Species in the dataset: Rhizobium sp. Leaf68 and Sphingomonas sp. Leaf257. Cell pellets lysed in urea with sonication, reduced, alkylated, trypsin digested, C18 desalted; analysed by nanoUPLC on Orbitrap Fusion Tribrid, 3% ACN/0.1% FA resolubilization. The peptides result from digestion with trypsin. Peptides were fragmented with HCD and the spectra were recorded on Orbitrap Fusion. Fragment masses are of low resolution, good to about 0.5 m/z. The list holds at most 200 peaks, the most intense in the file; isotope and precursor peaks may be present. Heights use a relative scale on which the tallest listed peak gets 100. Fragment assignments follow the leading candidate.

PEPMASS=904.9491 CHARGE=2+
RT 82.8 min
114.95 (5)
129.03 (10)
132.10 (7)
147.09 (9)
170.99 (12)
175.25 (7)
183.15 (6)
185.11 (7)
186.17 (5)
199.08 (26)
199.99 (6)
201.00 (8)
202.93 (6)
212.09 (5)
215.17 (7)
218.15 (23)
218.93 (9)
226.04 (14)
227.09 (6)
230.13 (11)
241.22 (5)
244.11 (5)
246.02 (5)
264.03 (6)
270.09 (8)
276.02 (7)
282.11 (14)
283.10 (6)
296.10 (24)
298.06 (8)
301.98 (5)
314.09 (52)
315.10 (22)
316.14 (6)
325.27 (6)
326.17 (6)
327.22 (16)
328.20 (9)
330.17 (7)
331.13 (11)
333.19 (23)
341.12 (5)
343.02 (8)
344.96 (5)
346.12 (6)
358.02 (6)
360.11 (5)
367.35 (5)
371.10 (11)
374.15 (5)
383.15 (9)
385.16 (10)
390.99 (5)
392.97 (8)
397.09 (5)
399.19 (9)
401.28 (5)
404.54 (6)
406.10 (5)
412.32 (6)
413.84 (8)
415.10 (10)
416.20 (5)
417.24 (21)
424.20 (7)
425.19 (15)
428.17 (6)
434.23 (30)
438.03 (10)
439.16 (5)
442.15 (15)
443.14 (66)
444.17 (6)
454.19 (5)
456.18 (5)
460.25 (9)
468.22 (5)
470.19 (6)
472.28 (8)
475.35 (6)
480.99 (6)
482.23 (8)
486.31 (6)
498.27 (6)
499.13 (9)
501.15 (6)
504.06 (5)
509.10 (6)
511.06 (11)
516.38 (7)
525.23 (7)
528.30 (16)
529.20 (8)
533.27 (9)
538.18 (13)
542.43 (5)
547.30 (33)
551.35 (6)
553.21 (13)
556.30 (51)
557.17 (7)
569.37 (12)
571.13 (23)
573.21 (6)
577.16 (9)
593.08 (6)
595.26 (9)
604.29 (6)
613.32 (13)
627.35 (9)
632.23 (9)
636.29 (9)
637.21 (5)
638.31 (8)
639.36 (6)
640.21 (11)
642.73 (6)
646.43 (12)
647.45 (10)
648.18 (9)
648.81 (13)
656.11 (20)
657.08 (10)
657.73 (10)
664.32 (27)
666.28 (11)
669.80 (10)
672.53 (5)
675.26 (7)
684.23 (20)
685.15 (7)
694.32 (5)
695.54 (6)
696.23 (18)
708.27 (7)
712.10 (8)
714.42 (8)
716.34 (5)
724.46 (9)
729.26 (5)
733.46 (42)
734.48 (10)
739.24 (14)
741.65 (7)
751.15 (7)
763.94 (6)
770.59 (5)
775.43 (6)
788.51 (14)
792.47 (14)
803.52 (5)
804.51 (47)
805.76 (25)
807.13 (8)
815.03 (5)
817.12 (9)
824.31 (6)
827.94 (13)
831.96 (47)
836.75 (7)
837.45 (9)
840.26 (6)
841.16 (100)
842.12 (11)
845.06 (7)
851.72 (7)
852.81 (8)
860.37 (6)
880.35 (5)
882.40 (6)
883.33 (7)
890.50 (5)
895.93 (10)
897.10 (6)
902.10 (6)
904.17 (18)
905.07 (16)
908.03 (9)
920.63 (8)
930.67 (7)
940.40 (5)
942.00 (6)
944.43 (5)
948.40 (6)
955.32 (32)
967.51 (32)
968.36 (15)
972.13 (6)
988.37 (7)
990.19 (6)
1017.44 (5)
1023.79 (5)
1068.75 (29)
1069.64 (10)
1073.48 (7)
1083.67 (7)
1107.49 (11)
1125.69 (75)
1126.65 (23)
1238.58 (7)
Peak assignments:
ion	m/z
y1 +K	147.09
y2 +A	218.15
y3 +D	333.19
y4 +T	434.23
y5 +L	547.30
y6 +V	646.43
y7 +S	733.46
y8 +A	804.51
y9 +Y	967.51
y10 +T	1068.75
y11 +G	1125.69
y12 +L	1238.58
y15++ +TDE	792.47
y16++ +P	841.16
b2 +GA	129.03
b3 +P	226.04
b4 +T	327.22
b5 +D	442.15
b6 +E	571.13
b7 +L	684.23
y4-NH3	417.24
b5-H2O	424.20
b6-H2O	553.21
b7-H2O	666.28
precursor-H2O++	895.93
b7 isotope	685.15
y7 isotope	734.48
y9 isotope	968.36
y10 isotope	1069.64
y11 isotope	1126.65
Leading candidate: GAPTDELGTYASVLTDAK
Assignment confidence: near certain
Modified residues: none; Molecular formula: C78H125N19O30; Theoretical neutral mass: 1807.8840 Da; Error: -0.2 ppm; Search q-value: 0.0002